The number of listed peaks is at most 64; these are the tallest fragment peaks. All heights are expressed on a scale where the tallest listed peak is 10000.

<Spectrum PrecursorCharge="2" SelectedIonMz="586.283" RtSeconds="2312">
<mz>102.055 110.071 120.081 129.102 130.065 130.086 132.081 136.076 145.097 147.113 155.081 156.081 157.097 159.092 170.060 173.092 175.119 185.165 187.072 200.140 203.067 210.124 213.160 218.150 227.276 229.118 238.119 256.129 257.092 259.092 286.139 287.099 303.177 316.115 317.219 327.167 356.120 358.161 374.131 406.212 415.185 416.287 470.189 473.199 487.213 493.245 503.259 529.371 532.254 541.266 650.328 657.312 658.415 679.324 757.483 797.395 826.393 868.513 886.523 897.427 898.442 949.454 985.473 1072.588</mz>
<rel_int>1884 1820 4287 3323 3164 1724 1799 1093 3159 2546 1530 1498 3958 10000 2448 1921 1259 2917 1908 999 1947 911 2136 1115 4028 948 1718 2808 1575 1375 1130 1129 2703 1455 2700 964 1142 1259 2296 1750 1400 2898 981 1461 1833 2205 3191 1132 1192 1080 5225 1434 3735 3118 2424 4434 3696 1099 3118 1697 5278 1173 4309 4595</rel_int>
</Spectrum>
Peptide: WSTFFAEQR
ID confidence: 99%
Modified residues: none | Theoretical neutral mass: 1170.5458 Da | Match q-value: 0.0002 | Neutral mass: 1170.551 Da
Annotation:
- immonium E, 102.055
- immonium F, 120.081
- immonium W, 159.092
- y1, 175.119
- y2, 303.177
- y8(2+), 493.245
- y4, 503.259
- y5, 650.328
- y6, 797.395
- y7, 898.442
- y8, 985.473
Another precursor seems to contribute: VGEEVEIVGIK [z=2] - y1 147.113, b2 157.097, b3 286.139, y3 317.219, b4 415.185, y4 416.287, y5 529.371, y6 658.415, y7 757.483, y8 886.523, y10 1072.588

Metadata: Enzymatic digestion was performed using trypsin. Frag. method: HCD.